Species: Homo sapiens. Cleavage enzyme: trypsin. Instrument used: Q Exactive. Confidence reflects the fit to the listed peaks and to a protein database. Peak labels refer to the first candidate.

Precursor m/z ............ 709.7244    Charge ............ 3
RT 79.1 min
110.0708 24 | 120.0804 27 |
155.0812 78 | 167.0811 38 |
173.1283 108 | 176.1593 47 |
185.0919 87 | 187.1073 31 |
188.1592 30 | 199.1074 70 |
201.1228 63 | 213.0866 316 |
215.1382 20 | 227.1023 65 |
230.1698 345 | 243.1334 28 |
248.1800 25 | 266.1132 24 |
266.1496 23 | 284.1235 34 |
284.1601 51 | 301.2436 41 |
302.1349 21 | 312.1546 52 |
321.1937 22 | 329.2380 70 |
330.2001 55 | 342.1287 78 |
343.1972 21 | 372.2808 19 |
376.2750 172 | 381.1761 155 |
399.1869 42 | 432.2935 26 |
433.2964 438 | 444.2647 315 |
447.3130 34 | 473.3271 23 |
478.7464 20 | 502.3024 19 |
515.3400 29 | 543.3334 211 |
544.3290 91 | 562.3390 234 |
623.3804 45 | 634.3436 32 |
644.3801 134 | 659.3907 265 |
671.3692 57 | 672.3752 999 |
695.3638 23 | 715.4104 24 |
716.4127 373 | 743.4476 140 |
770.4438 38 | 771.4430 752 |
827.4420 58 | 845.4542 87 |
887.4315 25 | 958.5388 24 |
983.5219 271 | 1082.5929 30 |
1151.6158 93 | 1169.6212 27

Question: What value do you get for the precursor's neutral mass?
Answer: Neutral mass = 3 × (m/z − 1.00728) = 2126.151 Da.

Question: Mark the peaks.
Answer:
internal-GP 155.0812
internal-SL-CO 173.1283
internal-PD-CO 185.0919
internal-VS 187.1073
internal-PE-CO 199.1074
internal-SL 201.1228
internal-PD 213.0866
internal-LE-CO 215.1382
internal-PE 227.1023
cleaved tag 230.1698
internal-LE 243.1334
internal-EGP-H2O 266.1132
internal-EGP 284.1235
a1 301.2436
internal-DVS 302.1349
internal-VPD 312.1546
y4-H2O^2+ 321.1937
b1 329.2380
y4^2+ 330.2001
y1 376.2750
internal-PDVS 399.1869
y2 433.2964
b2 444.2647
a3 515.3400
b3 543.3334
y3-H2O 544.3290
y3 562.3390
a4 644.3801
y4 659.3907
b4 672.3752
y5 716.4127
a5 743.4476
b5 771.4430
y6-H2O 827.4420
y6 845.4542
y7 958.5388
b7 983.5219
b8 1082.5929
b9-H2O 1151.6158
b9 1169.6212

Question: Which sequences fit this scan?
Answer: (+229.16)-VDVEVPDVSLEGPEGK(+229.16)
Certainty: very strong

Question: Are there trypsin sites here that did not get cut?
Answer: Count: 0.

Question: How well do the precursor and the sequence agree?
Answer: The expected m/z is 709.7244, making the error +0.1 ppm.

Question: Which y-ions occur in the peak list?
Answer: y1, y2, y3, y4, y5, y6 and y7.

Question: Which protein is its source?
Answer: Neuroblast differentiation-associated protein AHNAK (AHNAK, Q09666), residues 1290 to 1305.